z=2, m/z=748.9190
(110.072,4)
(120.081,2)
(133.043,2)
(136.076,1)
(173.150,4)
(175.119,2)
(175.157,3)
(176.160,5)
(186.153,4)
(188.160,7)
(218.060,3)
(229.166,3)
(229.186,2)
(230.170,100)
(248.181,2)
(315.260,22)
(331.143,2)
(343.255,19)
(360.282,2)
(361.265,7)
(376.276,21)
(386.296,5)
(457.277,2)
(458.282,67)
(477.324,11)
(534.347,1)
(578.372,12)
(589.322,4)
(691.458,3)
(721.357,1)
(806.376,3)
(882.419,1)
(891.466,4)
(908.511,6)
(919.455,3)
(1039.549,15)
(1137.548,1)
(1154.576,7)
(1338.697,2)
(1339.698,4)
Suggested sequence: [TMT6plex]-IN[Deamidated]MC[Carbamidomethyl]GLTTK[TMT6plex] - high, 99%
Calculated monoisotopic mass: 1495.8144 Da; Mass error: +6.0 ppm; Bond coverage: 7 of 8; Neutral mass: 1495.823 Da; Stretches of unproven order: C4-G5
Peak annotations: 376.276 (y1); 477.324 (y2); 578.372 (y3); 691.458 (y4); 908.511 (y6); 1039.549 (y7); 1154.576 (y8); 343.255 (b1); 458.282 (b2); 589.322 (b3); 806.376 (b5); 919.455 (b6); 1137.548 (y8-NH3); 315.260 (a1); 891.466 (a6); 218.060 (internal C[Carbamidomethyl]G); 331.143 (internal C[Carbamidomethyl]GL); 133.043 (C(cam) immonium); 230.170 (whole tag)

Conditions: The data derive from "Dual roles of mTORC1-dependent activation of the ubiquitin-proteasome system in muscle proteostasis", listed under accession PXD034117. Derived from Mus musculus. Experimental condition: material: skeletal muscle. The proteins underwent trypsin digestion. The measurements were made on Q Exactive HF.